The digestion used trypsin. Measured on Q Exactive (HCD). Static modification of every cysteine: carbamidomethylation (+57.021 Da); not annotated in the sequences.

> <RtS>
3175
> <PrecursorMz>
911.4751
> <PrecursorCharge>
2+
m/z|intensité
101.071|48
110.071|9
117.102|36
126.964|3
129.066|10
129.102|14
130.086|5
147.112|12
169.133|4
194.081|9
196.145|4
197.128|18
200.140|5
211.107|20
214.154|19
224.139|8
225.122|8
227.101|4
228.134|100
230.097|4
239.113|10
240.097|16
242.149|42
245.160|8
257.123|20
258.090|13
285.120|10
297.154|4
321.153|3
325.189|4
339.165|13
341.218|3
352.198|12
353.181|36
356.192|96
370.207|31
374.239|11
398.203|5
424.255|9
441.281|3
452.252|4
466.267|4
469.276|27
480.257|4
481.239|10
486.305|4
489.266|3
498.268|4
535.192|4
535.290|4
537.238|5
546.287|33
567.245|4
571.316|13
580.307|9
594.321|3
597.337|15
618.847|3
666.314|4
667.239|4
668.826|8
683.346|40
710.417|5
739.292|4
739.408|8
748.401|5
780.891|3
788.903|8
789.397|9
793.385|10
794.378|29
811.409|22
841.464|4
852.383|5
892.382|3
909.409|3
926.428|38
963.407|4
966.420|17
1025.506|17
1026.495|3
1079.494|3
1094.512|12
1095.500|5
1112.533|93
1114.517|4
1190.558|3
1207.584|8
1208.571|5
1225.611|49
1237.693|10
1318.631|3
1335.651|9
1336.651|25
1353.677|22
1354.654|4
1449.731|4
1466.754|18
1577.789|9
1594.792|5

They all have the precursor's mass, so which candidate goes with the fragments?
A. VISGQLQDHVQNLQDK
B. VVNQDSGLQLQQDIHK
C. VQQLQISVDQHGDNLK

C
Series b and y, matched ions: 1 for A, 1 for B and 17 for C.

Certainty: confident, 99%
Ion assignments: 228.134 b2+ | 356.192 b3+ | 1112.533 y10+ | 1225.611 y11+ | 101.071 immonium Q | 242.149 internal-QL | 683.346 y6+ | 926.428 y8+ | 546.287 y5+ | 370.207 internal-QQL | 794.378 y7-NH3+ | 469.276 b4+ | 1336.651 y12-NH3+ | 1353.677 y12+ | 811.409 y7+ | 257.123 internal-QQ | 211.107 b2-NH3+ | 214.154 internal-QL-CO | 1466.754 y13+ | 1025.506 y9+ | 597.337 b5+ | 129.102 y1-H2O+ | 339.165 b3-NH3+ | 147.112 y1+ | 1094.512 y10-H2O+ | 374.239 y3+ | 793.385 y7-H2O+ | 110.071 immonium H | 580.307 b5-NH3+ | 789.397 y14-NH3++ | 1577.789 y14-NH3+ | 1335.651 y12-H2O+ | 668.826 y12-NH3++ | 788.903 y14-H2O++ | 710.417 b6+ | 1095.500 y10-NH3+ | 130.086 y1-NH3+ | 200.140 a2+ | 666.314 y6-NH3+ | 452.252 b4-NH3+ | 498.268 internal-QQLQ | 1449.731 y13-NH3+ | 489.266 y4+ | 909.409 y8-NH3+ | 441.281 a4+